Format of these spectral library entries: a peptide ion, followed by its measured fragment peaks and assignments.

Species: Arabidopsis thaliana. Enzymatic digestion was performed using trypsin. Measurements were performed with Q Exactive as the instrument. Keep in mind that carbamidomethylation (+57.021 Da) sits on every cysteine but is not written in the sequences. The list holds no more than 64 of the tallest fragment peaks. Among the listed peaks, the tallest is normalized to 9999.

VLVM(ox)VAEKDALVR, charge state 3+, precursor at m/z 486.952
451.261:2289[y(8)(2+)]  458.309:2481[y(4)]  500.797:2346[y(9)(2+)]  530.305:1611  542.318:3899[y(10)-CH4SO(2+)]  574.311:7343[y(10)(2+)]
591.846:7890[y(11)-CH4SO(2+)]  617.328:2258  618.320:1345  623.847:9618[y(11)(2+)]  647.355:2690  648.393:3864[y(12)-CH4SO(2+)]
672.361:1141  680.390:4392[y(12)(2+)]  701.438:2932[y(6)]  731.410:4711  760.436:6474  830.478:3918[y(7)]
860.448:2697  901.515:9999[y(8)]  1000.583:8344[y(9)]
Match probability: 99%

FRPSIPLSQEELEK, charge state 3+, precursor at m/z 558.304
287.172:1540  349.708:2436[b(6)(2+)]  488.269:2319[b(4)]  518.280:911[y(4)]  527.777:983[y(9)-H2O(2+)]  536.777:2375[y(9)(2+)]
573.353:6171  585.309:588  629.312:351[y(5)-H2O]  647.331:1925[y(5)]  758.357:1207[y(6)-NH3]  775.387:1313[y(6)]
783.488:1376[a(7)]  811.483:1576[b(7)]  862.417:9999[y(7)]  975.504:2135[y(8)]  1072.562:1671[y(9)]
Match probability: 99%

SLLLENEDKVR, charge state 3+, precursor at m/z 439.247
436.217:3845[y(7)-H2O(2+)]  445.221:2927[y(7)(2+)]  478.783:1708  501.767:7363[y(8)(2+)]  517.315:1854[y(4)]  558.308:3994[y(9)(2+)]
628.345:7402[y(5)-H2O]  646.358:1701[y(5)]  760.395:6474[y(6)]  871.425:2473[y(7)-H2O]  889.440:9999[y(7)]
Match probability: 99%

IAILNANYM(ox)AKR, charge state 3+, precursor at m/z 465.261
435.215:1604[y(7)(2+)]  460.243:3354[y(8)-CH4SO(2+)]  492.249:4502[y(8)(2+)]  516.780:2276  521.291:1593[y(4)]  548.784:8661[y(9)(2+)]
573.322:1241  605.328:1389[y(10)(2+)]  620.356:1578[y(5)-CH4SO]  684.355:2519[y(5)]  734.408:1828  798.392:3264[y(6)]
805.427:2225  869.435:4111[y(7)]  902.439:1904  919.474:6664[y(8)-CH4SO]  983.475:9999[y(8)]  1096.567:2815[y(9)]
Match probability: 99%